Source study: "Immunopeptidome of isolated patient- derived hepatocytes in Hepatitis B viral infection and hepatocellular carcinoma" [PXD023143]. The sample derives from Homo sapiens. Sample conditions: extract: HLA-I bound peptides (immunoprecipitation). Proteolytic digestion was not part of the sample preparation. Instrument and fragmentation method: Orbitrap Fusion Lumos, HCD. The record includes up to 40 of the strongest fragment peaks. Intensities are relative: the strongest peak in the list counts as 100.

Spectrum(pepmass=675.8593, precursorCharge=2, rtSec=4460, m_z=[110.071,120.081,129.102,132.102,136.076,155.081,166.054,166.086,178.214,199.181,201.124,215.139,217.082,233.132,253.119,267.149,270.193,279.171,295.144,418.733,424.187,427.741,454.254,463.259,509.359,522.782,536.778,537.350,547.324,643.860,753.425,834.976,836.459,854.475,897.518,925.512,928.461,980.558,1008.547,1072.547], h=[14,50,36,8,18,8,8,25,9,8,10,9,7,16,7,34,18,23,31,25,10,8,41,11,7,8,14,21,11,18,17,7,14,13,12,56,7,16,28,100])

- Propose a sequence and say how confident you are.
  RLPGISETAM[+15.9949]IF
Estimated confidence: 99%

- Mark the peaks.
  F immonium 120.081, int(PG) 155.081, y1 166.086, int(IS) 201.124, int(SE) 217.082, b2 270.193, y2 279.171, b8-H2O²⁺ 418.733, b8²⁺ 427.741, b9-H2O²⁺ 454.254, b9²⁺ 463.259, a5 509.359, b10²⁺ 536.778, b5 537.350, precursor-CH4SO²⁺ 643.860, b7 753.425, b8-H2O 836.459, b8 854.475, a9 897.518, b9 925.512, b10-CH4SO 1008.547, b10 1072.547